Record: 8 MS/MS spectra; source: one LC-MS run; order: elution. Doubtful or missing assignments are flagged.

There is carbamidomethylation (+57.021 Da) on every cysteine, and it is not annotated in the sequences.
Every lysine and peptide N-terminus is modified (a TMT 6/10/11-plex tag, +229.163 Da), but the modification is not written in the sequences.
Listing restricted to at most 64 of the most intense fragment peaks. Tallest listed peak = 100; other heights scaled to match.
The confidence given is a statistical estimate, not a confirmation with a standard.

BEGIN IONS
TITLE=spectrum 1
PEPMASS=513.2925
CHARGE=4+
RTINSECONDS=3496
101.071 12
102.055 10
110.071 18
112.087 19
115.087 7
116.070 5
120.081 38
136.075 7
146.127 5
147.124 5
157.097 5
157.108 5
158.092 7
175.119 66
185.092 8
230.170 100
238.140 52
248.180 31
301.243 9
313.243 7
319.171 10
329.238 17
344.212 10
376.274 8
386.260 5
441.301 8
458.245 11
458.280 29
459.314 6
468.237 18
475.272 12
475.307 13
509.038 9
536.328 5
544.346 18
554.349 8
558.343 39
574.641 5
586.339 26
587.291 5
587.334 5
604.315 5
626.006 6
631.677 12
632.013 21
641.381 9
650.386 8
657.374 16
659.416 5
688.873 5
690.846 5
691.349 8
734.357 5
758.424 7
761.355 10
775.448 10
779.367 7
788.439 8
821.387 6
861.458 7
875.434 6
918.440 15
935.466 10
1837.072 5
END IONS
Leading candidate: VEQATKPSFESGRR (almost certain)
Peak labels: y1 = 175.119, y4 = 475.272, y4^2 = 238.140, y5 = 604.315, y8 = 935.466, y8^2 = 468.237, y13^2 = 861.458, y13^3 = 574.641, b1 = 329.238, b2 = 458.280, b3 = 586.339, b4 = 657.374, b5 = 758.424, b6^2 = 558.343, b8^2 = 650.386, b10^2 = 788.439, y1-H2O = 157.108, y1-NH3 = 158.092, y4-NH3 = 458.245, y5-NH3 = 587.291, y6-NH3 = 734.357, y7-NH3 = 821.387, y8-NH3 = 918.440, y10-NH3^2 = 688.873, b8-H2O^2 = 641.381, a1 = 301.243, prec-NH3^4 = 509.038, PS-CO internal = 157.097, PS internal = 185.092, TK-H2O internal = 441.301, TK internal = 459.314, immonium Q = 101.071, immonium E = 102.055, immonium R-NH3 = 112.087, immonium F = 120.081, intact tag = 230.170

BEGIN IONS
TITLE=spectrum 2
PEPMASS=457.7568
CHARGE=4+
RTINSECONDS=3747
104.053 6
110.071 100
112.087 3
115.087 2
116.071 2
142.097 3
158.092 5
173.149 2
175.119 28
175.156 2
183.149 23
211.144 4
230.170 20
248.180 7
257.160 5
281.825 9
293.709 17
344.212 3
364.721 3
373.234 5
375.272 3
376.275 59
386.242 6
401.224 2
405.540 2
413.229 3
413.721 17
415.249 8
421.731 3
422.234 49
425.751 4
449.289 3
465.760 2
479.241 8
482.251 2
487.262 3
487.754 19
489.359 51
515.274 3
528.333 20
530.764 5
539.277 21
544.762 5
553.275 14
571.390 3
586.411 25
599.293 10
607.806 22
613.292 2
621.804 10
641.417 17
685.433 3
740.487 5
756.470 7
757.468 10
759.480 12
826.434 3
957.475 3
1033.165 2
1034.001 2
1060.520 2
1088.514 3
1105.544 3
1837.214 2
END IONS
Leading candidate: RRGEDMMHPLK (almost certain)
Peak labels: y1 = 376.275, y2 = 489.359, y3 = 586.411, y3^2 = 293.709, b4^2 = 364.721, b5^2 = 422.234, b5^3 = 281.825, b6^2 = 487.754, b7 = 1105.544, b7^2 = 553.275, b8^2 = 621.804, b5-NH3 = 826.434, b5-H2O^2 = 413.229, b5-NH3^2 = 413.721, b6-NH3 = 957.475, b6-NH3^2 = 479.241, b7-NH3 = 1088.514, b7-NH3^2 = 544.762, b8-NH3^2 = 613.292, PL-CO internal = 183.149, PL internal = 211.144, immonium M = 104.053, immonium H = 110.071, immonium R-NH3 = 112.087, intact tag = 230.170

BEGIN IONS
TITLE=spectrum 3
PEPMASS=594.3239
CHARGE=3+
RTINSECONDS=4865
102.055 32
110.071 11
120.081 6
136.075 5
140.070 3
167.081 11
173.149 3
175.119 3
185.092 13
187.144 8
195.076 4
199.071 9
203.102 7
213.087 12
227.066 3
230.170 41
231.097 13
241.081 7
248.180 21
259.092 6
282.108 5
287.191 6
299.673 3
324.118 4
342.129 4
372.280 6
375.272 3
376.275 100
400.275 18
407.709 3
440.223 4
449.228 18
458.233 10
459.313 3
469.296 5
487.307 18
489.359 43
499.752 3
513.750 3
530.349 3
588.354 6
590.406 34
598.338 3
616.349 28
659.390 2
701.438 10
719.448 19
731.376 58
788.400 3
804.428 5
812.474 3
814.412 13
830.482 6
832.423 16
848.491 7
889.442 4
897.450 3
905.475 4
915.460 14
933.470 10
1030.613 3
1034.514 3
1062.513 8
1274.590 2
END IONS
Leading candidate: GLSEDTTEETLK (almost certain)
Peak labels: y1 = 376.275, y2 = 489.359, y3 = 590.406, y4 = 719.448, y5 = 848.491, b1 = 287.191, b2 = 400.275, b3 = 487.307, b4 = 616.349, b5 = 731.376, b6 = 832.423, b7 = 933.470, b8 = 1062.513, y4-H2O = 701.438, y5-H2O = 830.482, b3-H2O = 469.296, b4-H2O = 598.338, b6-H2O = 814.412, b7-H2O = 915.460, b10-H2O = 1274.590, a2 = 372.280, a3 = 459.313, a4 = 588.354, a6 = 804.428, a7 = 905.475, a8 = 1034.514, TT-H2O internal = 185.092, TT internal = 203.102, TE-H2O internal = 213.087, TE internal = 231.097, EE-H2O internal = 241.081, EE internal = 259.092, immonium E = 102.055, intact tag = 230.170

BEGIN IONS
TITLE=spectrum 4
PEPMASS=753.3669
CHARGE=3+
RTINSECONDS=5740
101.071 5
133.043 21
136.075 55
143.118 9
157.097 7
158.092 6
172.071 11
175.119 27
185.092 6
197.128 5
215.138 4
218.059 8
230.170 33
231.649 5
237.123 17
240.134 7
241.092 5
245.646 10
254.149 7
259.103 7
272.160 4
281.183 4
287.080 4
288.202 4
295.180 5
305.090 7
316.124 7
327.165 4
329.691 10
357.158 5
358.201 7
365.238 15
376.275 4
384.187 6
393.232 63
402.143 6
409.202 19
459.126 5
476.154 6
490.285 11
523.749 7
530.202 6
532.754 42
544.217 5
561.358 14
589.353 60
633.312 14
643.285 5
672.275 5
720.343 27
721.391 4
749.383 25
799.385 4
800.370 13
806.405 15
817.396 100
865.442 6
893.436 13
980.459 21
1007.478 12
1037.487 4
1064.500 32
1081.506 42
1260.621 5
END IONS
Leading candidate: YPVCGSNGITYPSGCQLR (almost certain)
Peak labels: y1 = 175.119, y2 = 288.202, y5 = 633.312, y6 = 720.343, y7 = 817.396, y7^2 = 409.202, y8 = 980.459, y9 = 1081.506, b1 = 393.232, b2 = 490.285, b3 = 589.353, b4 = 749.383, b5 = 806.405, b6 = 893.436, b7 = 1007.478, b8 = 1064.500, y1-NH3 = 158.092, y7-H2O = 799.385, y7-NH3 = 800.370, b10-H2O = 1260.621, a1 = 365.238, a3 = 561.358, a4 = 721.391, a6 = 865.442, PS-CO internal = 157.097, NG internal = 172.071, PS internal = 185.092, PV internal = 197.128, IT internal = 215.138, CG internal = 218.059, GSN-H2O internal = 241.092, GIT-H2O internal = 254.149, GSN internal = 259.103, GIT internal = 272.160, CGS-H2O internal = 287.080, CGS internal = 305.090, GSNG internal = 316.124, PVC internal = 357.158, PSGC internal = 402.143, PSGCQ internal = 530.202, PSGCQL internal = 643.285, immonium Q = 101.071, immonium C(cam) = 133.043, immonium Y = 136.075, intact tag = 230.170

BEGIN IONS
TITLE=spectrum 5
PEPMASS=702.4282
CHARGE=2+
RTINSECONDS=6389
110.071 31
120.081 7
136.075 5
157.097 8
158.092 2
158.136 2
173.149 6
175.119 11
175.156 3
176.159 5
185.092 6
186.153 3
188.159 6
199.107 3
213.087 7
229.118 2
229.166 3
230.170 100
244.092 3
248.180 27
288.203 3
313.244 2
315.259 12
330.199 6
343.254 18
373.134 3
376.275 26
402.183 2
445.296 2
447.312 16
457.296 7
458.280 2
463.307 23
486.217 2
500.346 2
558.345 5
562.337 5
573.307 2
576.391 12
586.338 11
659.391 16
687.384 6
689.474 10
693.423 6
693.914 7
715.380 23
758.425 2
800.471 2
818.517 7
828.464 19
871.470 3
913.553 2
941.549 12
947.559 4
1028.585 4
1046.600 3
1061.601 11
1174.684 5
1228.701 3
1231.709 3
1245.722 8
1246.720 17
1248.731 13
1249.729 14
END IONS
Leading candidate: LNEELLSK (almost certain)
Peak labels: y1 = 376.275, y2 = 463.307, y3 = 576.391, y4 = 689.474, y5 = 818.517, y6 = 947.559, y7 = 1061.601, b1 = 343.254, b2 = 457.296, b3 = 586.338, b4 = 715.380, b5 = 828.464, b6 = 941.549, b7 = 1028.585, y2-H2O = 445.296, a1 = 315.259, a3 = 558.345, a4 = 687.384, a5 = 800.471, a6 = 913.553, prec-H2O^2 = 693.423, prec-NH3^2 = 693.914, NEE internal = 373.134, NEEL internal = 486.217, intact tag = 230.170

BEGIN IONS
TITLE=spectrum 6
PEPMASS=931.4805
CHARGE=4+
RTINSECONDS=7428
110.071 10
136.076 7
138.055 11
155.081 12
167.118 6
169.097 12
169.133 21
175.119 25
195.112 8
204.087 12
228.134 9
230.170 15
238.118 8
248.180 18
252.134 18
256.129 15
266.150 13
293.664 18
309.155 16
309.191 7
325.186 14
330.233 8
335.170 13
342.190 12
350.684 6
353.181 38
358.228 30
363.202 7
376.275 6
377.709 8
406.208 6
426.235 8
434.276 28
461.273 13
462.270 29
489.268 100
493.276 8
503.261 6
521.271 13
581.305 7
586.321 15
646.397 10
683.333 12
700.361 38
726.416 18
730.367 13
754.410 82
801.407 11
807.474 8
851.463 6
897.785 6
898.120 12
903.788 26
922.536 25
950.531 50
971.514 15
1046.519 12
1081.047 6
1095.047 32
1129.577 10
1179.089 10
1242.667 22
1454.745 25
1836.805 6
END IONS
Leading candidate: GAMPPAPVPPGTPAPPGPATMM(+15.99)PDGTLGLTPPTTER (about even) or GAMPPAPVPPGTPAPPGPATM(+15.99)MPDGTLGLTPPTTER (about even)
The site of the modification is ambiguous.
Peak labels under the best match: y1 = 175.119, y6 = 700.361, y6^2 = 350.684, y7 = 801.407, y9 = 971.514, y12 = 1242.667, y14 = 1454.745, b2 = 358.228, b3 = 489.268, b4 = 586.321, b6 = 754.410, b7 = 851.463, b8 = 950.531, y6-NH3 = 683.333, a2 = 330.233, a3 = 461.273, a6 = 726.416, a8 = 922.536, PG internal = 155.081, PP-CO internal = 167.118, PA internal = 169.097, PP internal = 195.112, PGT-H2O internal = 238.118, PPG internal = 252.134, PGT internal = 256.129, PPA internal = 266.150, PPGT internal = 353.181, PPAP internal = 363.202, PPAPV internal = 462.270, PPGTPA internal = 521.271, intact tag = 230.170

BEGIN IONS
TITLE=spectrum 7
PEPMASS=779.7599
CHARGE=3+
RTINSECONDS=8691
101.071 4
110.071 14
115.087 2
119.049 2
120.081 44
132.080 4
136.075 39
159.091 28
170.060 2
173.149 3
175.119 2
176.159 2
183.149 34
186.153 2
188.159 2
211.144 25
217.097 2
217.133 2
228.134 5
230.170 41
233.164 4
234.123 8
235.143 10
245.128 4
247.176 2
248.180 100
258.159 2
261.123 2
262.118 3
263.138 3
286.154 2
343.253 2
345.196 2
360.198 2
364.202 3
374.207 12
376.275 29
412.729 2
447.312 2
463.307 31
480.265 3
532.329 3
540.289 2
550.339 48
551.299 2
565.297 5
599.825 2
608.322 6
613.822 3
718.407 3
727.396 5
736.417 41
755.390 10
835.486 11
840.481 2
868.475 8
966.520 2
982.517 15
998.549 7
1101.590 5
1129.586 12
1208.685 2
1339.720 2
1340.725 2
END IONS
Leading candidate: YSQFINFPIYVWSSK (almost certain)
Peak labels: y1 = 376.275, y2 = 463.307, y3 = 550.339, y4 = 736.417, y5 = 835.486, y6 = 998.549, y8 = 1208.685, b2 = 480.265, b3 = 608.322, b4 = 755.390, b5 = 868.475, b6 = 982.517, b7 = 1129.586, b9 = 1339.720, y3-H2O = 532.329, y4-H2O = 718.407, y4-NH3^2 = 360.198, a4 = 727.396, a5 = 840.481, a7 = 1101.590, PI-CO internal = 183.149, PI internal = 211.144, FP-CO internal = 217.133, IN internal = 228.134, NF-CO internal = 234.123, YV-CO internal = 235.143, FP internal = 245.128, VW-CO internal = 258.159, NF internal = 262.118, YV internal = 263.138, VW internal = 286.154, PIY internal = 374.207, immonium Q = 101.071, immonium F = 120.081, immonium Y = 136.075, immonium W = 159.091, intact tag = 230.170, b9 isotope = 1340.725

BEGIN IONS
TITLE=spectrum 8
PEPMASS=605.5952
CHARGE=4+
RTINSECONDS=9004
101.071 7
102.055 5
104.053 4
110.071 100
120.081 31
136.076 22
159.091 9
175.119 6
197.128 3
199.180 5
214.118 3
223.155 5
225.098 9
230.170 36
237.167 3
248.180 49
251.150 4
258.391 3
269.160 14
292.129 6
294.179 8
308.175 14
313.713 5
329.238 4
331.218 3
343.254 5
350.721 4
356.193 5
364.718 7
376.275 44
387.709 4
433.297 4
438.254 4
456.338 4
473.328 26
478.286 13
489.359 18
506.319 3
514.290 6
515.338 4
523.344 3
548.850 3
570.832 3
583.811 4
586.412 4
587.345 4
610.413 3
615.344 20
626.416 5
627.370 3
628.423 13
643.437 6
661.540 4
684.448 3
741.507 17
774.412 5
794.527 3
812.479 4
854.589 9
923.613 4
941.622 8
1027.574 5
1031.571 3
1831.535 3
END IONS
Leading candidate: TFHIFYQLLSGAGEHLK (almost certain)
Peak labels: y1 = 376.275, y2 = 489.359, y3 = 626.416, y3^2 = 313.713, y5 = 812.479, y8 = 1027.574, y8^2 = 514.290, y9^2 = 570.832, y10^2 = 627.370, b1 = 331.218, b2 = 478.286, b3 = 615.344, b3^2 = 308.175, b4^2 = 364.718, b5^2 = 438.254, b7^2 = 583.811, a3 = 587.345, HI-CO internal = 223.155, HI internal = 251.150, YQ internal = 292.129, immonium Q = 101.071, immonium E = 102.055, immonium H = 110.071, immonium F = 120.081, immonium Y = 136.076, intact tag = 230.170

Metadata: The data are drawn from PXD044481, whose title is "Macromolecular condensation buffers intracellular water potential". Sample from Mus musculus. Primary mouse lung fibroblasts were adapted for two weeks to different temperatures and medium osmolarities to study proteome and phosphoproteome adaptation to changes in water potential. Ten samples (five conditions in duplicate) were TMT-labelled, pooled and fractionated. Proteins were subjected to digestion with trypsin. Tandem mass spectra were obtained on Q Exactive by means of HCD fragmentation.